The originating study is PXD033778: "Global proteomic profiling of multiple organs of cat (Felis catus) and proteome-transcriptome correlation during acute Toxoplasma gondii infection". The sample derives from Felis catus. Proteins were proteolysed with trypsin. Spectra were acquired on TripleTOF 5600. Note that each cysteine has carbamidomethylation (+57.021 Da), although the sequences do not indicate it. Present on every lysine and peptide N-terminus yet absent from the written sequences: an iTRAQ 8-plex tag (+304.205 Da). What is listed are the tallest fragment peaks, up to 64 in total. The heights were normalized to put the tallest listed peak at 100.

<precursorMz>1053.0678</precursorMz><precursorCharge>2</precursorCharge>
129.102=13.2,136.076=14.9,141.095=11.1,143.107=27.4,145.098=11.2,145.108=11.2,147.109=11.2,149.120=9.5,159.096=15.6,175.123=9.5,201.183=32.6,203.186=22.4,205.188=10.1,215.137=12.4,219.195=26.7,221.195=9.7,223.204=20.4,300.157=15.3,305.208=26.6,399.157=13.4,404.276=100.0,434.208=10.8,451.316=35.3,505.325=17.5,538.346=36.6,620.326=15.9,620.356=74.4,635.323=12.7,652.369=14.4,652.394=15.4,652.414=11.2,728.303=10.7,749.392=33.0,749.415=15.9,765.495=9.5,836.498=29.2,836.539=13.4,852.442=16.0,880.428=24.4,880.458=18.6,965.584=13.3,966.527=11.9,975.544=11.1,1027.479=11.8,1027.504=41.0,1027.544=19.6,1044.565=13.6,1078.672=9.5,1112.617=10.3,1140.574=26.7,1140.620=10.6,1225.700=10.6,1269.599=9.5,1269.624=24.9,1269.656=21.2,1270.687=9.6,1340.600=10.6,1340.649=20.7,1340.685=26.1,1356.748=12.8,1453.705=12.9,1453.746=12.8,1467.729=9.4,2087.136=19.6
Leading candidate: VTDEMFLEALNSK (high, 99%)
Modified residues: only the fixed ones
Chemical formula: C79[13C]14H153N21[15N]2O29S
Calculated monoisotopic mass: 2104.1336 Da
Share of listed intensity explained: 47%
Backbone bonds with an ion: 12 of 12
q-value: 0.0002
Species: Felis catus
Residues the ladder does not order: none
Peak assignments:
* 305.208 = whole tag
* 404.276 = b(1)
* 451.316 = y(1)
* 505.325 = b(2)
* 538.346 = y(2)
* 620.356 = b(3)
* 652.394 = y(3)
* 749.392 = b(4)
* 836.498 = y(5)
* 852.442 = a(5)
* 880.428 = b(5)
* 1027.504 = b(6)
* 1044.565 = prec-17^2
* 1140.574 = b(7)
* 1225.700 = y(8)
* 1269.624 = b(8)
* 1340.685 = b(9)
* 1356.748 = y(9)
* 1453.746 = b(10)